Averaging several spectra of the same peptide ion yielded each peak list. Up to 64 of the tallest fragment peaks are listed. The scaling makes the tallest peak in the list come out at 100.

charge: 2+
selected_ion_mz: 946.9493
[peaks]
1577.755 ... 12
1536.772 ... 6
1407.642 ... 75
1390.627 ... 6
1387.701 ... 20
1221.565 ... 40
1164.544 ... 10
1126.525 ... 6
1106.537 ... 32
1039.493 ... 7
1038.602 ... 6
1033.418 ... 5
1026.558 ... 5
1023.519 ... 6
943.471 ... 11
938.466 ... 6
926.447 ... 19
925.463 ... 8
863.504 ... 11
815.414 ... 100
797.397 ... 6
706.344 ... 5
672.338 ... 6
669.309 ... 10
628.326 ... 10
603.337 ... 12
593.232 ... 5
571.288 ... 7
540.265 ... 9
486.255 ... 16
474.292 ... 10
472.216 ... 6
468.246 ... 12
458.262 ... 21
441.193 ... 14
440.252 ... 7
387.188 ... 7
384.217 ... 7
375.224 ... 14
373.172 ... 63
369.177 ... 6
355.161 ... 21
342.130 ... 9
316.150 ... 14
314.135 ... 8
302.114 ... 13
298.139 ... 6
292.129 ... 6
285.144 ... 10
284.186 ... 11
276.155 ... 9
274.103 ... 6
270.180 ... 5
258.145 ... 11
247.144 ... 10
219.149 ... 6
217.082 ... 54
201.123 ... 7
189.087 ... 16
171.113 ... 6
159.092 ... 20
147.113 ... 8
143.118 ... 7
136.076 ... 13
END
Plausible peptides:
1) SEVGIWDYQPDEVVEK (99%)
Calculated monoisotopic mass: 1891.8840 Da
Matched intensity: 79%
Backbone bonds with an ion: 13 of 15
Protein match: Glutamate synthase [NADPH] large chain (gltB, P09831)
Protein positions: 373-388
Explained peaks: y1 147.113, y2 276.155, y3 375.224, y4 474.292, y5 603.337, y7 815.414, y8 943.471, y9 1106.537, y10 1221.565, y11 1407.642, y13 1577.755, b2 217.082, b3 316.150, b4 373.172, b5 486.255, b6 672.338, y2-H2O 258.145, y7-H2O 797.397, y8-H2O 925.463, y8-NH3 926.447, y11-NH3 1390.627, b3-H2O 298.139, b4-H2O 355.161, b5-H2O 468.246, a2 189.087, a5 458.262, int. GI-CO 143.118, int. GI 171.113, int. VGI 270.180, int. YQ 292.129, int. WD 302.114, int. PDE 342.130, int. PDEV 441.193, int. GIWD 472.216, int. PDEVV 540.265, int. WDYQ 593.232, int. PDEVVE 669.309, imm(Y) 136.076, imm(W) 159.092

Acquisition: Sample from Escherichia coli. Fragmentation: HCD.